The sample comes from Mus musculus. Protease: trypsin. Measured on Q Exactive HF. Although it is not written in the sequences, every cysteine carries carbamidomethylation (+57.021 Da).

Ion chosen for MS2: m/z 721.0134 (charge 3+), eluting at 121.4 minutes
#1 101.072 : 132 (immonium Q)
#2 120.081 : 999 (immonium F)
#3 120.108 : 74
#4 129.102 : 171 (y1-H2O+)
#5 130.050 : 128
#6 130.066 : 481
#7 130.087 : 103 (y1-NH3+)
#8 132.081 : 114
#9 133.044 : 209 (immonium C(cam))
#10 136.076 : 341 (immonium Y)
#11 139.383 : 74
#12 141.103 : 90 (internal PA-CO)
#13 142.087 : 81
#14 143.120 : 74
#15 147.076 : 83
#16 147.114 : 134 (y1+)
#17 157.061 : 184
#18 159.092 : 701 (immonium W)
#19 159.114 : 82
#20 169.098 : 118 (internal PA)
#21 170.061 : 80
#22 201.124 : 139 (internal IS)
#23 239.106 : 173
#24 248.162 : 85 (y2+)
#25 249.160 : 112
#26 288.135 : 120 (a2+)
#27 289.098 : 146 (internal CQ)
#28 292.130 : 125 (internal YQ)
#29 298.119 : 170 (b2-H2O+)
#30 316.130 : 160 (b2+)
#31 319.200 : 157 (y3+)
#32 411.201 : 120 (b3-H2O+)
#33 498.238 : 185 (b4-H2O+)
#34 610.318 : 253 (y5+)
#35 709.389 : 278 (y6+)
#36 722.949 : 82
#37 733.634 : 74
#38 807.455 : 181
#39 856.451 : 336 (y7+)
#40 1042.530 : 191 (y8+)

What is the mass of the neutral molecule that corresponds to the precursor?
Subtract 1.00728 from the m/z and multiply the result by 3: 2160.018 Da.

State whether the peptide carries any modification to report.
Negative.

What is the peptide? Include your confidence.
EWISPAFCQWFVYQATK - very strong

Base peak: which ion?
m/z 120.081 is due to immonium F, that is, the immonium ion of phenylalanine.